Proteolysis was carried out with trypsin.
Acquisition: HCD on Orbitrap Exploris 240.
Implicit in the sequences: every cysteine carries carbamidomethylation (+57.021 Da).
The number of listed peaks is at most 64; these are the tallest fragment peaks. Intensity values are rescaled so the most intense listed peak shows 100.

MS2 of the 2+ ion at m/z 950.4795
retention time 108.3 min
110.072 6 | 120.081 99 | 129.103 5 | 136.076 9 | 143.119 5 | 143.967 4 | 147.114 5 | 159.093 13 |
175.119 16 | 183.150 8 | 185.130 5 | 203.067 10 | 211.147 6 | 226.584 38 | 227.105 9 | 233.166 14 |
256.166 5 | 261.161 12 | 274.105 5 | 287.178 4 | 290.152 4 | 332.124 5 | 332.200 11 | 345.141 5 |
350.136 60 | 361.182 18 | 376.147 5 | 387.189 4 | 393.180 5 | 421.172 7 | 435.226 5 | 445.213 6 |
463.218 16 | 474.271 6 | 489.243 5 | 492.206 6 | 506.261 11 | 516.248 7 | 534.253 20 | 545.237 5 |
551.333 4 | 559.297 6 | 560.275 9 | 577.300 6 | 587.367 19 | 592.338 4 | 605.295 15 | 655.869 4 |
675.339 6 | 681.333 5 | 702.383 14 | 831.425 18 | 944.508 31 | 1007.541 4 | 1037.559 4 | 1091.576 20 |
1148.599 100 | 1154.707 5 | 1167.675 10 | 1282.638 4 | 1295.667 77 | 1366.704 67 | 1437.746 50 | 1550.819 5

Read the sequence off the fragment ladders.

The precursor, m/z 950.4795 with charge state 2+, has neutral mass 1898.944 Da.

Beginning at water plus a proton (19.018), read the y ions from the C-terminus:
y1 175.119: +156.101 = R
y(n) 361.182: +186.063 = a gap (could be W, or A + D, or E + G, in either order)
y(n) 474.271: +113.089 = L/I
y(n) 702.383: +228.112 = a gap (could be D + L/I, or E + V, or M + P, in either order)
y(n) 831.425: +129.042 = E
y(n) 944.508: +113.083 = L/I
y(n) 1091.576: +147.068 = F
y(n) 1148.599: +57.023 = G
y(n) 1295.667: +147.068 = F
y(n) 1366.704: +71.037 = A
y(n) 1437.746: +71.042 = A
y(n) 1550.819: +113.073 = L/I
From the final y ion to the whole peptide (MH+): 349.13 = a gap (could be W + Y, in either order)

From the N-terminus, the b series, with one proton (1.007) as its origin:
b2 203.067: +202.060 = a gap (could be A + M, or D + S, in either order)
b3 350.136: +147.069 = F
b4 463.218: +113.082 = L/I
b5 534.253: +71.035 = A
b6 605.295: +71.042 = A

Result: [202.060 Da]FLAAFGFLE[228.112 Da]L[186.063 Da]R, incomplete where a mass is shown. L = Leu or Ile.

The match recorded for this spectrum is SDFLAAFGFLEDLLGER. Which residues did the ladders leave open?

202.060 Da is SD, whose residues add up to 202.059.
228.112 Da is DL, whose residues add up to 228.111.
186.063 Da is GE, whose residues add up to 186.064.
Peptide mass: 1898.941 Da (calculated).

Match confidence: 0.99
Peaks accounted for: 1148.60 (y10); 120.08 (F immonium); 1295.67 (y11); 1366.70 (y12); 350.14 (b3); 1437.75 (y13); 944.51 (y8); 1091.58 (y9); 534.25 (b5); 831.43 (y7); 361.18 (y3); 175.12 (y1); 463.22 (b4); 605.30 (b6); 233.17 (internal-FL-CO); 702.38 (y6); 261.16 (internal-FL); 332.20 (internal-FLA); 506.26 (a5); 203.07 (b2); 516.25 (b5-H2O); 474.27 (y4); 675.34 (y12-NH3++); 445.21 (b4-H2O); 577.30 (a6); 332.12 (b3-H2O); 256.17 (internal-LAA); 1550.82 (y14); 435.23 (a4); 185.13 (internal-LA); 290.15 (internal-AAF)